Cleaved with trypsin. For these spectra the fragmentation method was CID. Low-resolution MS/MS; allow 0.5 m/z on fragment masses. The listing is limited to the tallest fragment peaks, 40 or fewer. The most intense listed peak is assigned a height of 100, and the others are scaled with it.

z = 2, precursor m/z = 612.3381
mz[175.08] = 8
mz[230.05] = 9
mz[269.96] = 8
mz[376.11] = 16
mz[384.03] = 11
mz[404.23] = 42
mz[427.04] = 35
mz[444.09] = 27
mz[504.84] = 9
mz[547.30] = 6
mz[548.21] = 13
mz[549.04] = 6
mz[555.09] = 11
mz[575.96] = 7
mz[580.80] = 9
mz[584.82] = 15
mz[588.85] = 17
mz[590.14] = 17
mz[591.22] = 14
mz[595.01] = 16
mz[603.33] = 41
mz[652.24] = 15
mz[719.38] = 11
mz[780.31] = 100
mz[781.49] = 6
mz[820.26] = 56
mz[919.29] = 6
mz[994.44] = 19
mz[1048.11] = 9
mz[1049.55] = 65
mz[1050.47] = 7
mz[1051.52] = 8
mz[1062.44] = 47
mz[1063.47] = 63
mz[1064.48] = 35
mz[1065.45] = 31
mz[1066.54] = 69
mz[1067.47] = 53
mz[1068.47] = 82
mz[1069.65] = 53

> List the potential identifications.
* [iTRAQ8plex]-VTFQPGDR (confidence 98%)

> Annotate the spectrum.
{"175.08": "y1", "444.09": "y4", "719.38": "y6", "820.26": "y7", "404.23": "b1", "652.24": "b3", "780.31": "b4", "1049.55": "b7", "427.04": "y4-NH3", "555.09": "y5-NH3", "376.11": "a1", "603.33": "p-H2O 2+", "781.49": "b4 isotope", "1050.47": "b7 isotope"}

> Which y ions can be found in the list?
y1, y4, y6 and y7.

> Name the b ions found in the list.
b1, b3, b4 and b7.